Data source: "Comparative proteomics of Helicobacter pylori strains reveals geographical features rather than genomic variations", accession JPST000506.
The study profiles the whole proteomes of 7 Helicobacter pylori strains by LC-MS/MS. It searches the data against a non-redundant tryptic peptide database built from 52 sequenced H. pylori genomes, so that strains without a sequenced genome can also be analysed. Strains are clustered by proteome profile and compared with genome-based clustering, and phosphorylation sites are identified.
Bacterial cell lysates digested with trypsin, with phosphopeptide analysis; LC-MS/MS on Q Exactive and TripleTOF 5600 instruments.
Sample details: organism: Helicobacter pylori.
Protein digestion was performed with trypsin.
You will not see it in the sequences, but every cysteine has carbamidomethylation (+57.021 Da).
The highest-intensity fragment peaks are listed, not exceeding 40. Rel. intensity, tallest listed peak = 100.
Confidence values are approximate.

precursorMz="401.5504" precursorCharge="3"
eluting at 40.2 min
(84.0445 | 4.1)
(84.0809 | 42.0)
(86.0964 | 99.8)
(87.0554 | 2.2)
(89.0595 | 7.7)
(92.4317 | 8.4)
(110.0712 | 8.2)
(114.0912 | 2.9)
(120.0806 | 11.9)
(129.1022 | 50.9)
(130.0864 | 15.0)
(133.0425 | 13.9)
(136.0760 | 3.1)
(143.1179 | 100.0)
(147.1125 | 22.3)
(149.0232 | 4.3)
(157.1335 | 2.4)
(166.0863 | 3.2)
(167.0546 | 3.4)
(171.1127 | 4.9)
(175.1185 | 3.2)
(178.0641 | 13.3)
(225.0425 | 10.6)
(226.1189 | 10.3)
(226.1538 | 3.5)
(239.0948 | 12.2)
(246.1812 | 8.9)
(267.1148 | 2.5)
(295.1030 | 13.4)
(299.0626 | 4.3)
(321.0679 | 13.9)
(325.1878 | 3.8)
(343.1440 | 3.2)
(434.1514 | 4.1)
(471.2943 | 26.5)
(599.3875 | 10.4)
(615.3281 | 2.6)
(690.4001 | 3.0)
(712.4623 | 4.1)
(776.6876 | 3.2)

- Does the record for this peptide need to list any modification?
  No modifications to list.

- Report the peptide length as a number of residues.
  Peptide length = 10 residues.

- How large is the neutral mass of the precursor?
  It comes to 1201.629 Da, via (m/z − 1.00728) × 3.

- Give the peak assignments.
  143.1179: a2, 86.0964: imm. L/I, 129.1022: y1-H2O, 84.0809: imm. K-NH3, 471.2943: y4, 147.1125: y1, 130.0864: y1-NH3, 133.0425: imm. C(cam), 321.0679: internal-CC, 599.3875: y5, 226.1189: internal-PQ, 246.1812: y2, 171.1127: b2, 434.1514: internal-ICC, 84.0445: imm. Q-NH3, 325.1878: internal-PQV, 226.1538: internal-KP

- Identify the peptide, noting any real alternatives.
  GICCLKPQVK
Confidence in the match: 99%

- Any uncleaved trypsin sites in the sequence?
  None present.

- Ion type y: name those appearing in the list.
  y1, y2, y4 and y5.